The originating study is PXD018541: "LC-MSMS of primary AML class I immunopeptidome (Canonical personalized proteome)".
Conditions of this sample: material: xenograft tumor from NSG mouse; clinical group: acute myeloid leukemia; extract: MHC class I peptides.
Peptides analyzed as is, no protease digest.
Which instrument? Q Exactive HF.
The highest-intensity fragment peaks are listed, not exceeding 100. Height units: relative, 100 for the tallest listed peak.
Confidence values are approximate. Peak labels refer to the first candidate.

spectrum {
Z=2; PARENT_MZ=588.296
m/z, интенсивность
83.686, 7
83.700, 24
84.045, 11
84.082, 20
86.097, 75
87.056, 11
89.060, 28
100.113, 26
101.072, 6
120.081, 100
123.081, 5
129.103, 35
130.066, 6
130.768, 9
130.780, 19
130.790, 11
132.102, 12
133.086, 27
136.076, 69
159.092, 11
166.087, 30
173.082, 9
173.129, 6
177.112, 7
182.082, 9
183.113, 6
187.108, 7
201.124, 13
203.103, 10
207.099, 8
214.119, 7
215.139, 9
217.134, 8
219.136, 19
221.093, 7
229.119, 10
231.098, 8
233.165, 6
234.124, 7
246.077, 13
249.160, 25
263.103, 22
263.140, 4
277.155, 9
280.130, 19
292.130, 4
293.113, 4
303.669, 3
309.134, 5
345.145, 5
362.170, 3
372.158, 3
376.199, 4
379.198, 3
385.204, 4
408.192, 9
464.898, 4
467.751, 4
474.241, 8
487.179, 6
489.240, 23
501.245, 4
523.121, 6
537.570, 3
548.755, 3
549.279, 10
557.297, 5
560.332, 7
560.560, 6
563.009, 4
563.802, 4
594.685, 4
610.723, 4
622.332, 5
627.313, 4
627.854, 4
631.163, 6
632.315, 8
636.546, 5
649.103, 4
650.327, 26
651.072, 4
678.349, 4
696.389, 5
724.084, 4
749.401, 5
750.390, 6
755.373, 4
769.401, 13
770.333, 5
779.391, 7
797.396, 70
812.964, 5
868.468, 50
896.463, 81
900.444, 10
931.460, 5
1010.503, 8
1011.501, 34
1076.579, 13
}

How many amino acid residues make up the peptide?
The peptide has 9 residues.

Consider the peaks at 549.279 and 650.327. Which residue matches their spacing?
The gap amounts to 101.048; the matching residue is threonine (T) at residue mass 101.048.

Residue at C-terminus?
It is phenylalanine (F).

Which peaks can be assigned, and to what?
84.045 Q-NH3 immonium; 87.056 N immonium; 101.072 Q immonium; 120.081 F immonium; 136.076 Y immonium; 166.087 y1; 263.103 y2-NH3; 280.130 y2; 362.170 y3-NH3; 379.198 y3; 549.279 b4; 622.332 a5; 627.313 y5; 632.315 b5-H2O; 650.327 b5; 755.373 y6; 769.401 a6; 779.391 b6-H2O; 797.396 b6; 868.468 a7; 896.463 b7; 1010.503 b8

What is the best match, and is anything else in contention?
TRYQTFVNF
Certainty: almost certain, 99%
Not ruled out: none found

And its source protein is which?
Tripartite motif-containing protein 5 (TRIM5, Q9C035), residues 334 to 342.

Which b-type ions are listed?
b4, b5, b6, b7 and b8.